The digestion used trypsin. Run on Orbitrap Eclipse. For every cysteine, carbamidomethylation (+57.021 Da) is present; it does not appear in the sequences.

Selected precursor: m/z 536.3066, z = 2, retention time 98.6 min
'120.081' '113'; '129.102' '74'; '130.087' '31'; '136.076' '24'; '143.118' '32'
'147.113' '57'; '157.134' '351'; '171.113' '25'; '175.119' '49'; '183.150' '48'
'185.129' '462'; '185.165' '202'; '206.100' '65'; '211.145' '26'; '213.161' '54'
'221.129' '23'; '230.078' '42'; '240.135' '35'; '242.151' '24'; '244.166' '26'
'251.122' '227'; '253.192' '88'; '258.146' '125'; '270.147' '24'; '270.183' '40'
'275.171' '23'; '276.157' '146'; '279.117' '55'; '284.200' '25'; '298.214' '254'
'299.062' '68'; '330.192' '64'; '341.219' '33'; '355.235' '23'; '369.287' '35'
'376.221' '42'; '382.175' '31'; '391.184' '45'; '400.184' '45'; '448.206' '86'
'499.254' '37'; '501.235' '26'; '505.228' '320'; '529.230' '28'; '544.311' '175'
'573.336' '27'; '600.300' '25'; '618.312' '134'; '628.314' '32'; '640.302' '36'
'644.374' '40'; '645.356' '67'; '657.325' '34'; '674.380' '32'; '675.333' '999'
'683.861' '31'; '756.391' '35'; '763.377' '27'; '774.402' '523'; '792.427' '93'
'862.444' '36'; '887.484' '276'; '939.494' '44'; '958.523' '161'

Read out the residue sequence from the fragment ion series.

The neutral mass is 1070.599 Da for the 2+ precursor at m/z 536.3066.

Start at 19.018 (water plus a proton) and follow the y series from the C-terminus:
y1 147.113: +128.095 = K
y2 276.157: +129.044 = E
y3 391.184: +115.027 = D
y4 448.206: +57.022 = G
y5 505.228: +57.022 = G
y6 618.312: +113.084 = L/I
y7 675.333: +57.021 = G
y8 774.402: +99.069 = V
y9 887.484: +113.082 = L/I
y10 958.523: +71.039 = A
Final y -> MH+: 113.08 = L/I

b fragments, read from the N-terminus, starting with one proton (1.007):
b2 185.129: +184.122 = a gap that may be A + L/I (this step gives no order)
b3 298.214: +113.085 = L/I

The assignment is LALVGLGGDEK, and calculation gives its mass as 1070.597 Da. These steps cannot tell L from I.

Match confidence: near certain, 99%
Fragment ions: 147.113 (y1); 276.157 (y2); 391.184 (y3); 448.206 (y4); 505.228 (y5); 618.312 (y6); 675.333 (y7); 774.402 (y8); 887.484 (y9); 958.523 (y10); 185.129 (b2); 298.214 (b3); 129.102 (y1-H2O); 130.087 (y1-NH3); 258.146 (y2-H2O); 600.300 (y6-H2O); 657.325 (y7-H2O); 756.391 (y8-H2O); 157.134 (a2); 143.118 (int(GL-CO)); 171.113 (int(GL)); 185.165 (int(LV-CO)); 213.161 (int(LV)); 230.078 (int(GGD)); 270.183 (int(LVG)); 284.200 (int(ALV)); 341.219 (int(ALVG))
Apparently also in the isolation window: MFFTPATGAK (2+, m/z 535.77): 275.171 (y3); 279.117 (b2); 376.221 (y4); 544.311 (y6); 645.356 (y7); 792.427 (y8); 939.494 (y9)